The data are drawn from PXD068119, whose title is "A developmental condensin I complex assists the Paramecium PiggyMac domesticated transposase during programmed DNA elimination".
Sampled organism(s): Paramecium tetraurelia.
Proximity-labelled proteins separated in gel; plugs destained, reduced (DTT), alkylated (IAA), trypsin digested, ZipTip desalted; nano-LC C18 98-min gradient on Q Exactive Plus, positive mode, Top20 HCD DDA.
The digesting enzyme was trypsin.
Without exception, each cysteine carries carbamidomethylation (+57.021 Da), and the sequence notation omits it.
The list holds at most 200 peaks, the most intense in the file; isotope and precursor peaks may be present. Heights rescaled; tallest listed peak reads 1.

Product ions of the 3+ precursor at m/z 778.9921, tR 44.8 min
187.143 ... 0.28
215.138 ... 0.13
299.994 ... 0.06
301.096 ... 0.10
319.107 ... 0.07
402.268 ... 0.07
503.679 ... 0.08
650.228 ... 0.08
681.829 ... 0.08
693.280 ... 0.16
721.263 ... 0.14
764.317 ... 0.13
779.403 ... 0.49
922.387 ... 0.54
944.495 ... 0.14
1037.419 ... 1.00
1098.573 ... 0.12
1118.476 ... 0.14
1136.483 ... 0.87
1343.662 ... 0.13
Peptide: CSAYNAACTSLVDGTACQEEK (90%)
Elemental formula: C92H147N27O38S3
Calculated monoisotopic mass: 2333.9562 Da
Precursor error: -0.8 ppm
Protein: 51A surface protein (Q94710)
Protein positions: 1455-1475
Taxon: Paramecium tetraurelia
Order not fixed by the main ion series: C1-A3, Y4-L11, G14-T15, C17-K21
Annotation: [(1037.419, "y9"), (1136.483, "y10"), (922.387, "y8"), (693.280, "y5"), (721.263, "b7-NH3"), (1118.476, "y10-H2O"), (764.317, "y6"), (301.096, "b3-H2O"), (650.228, "b6-NH3"), (319.107, "b3")]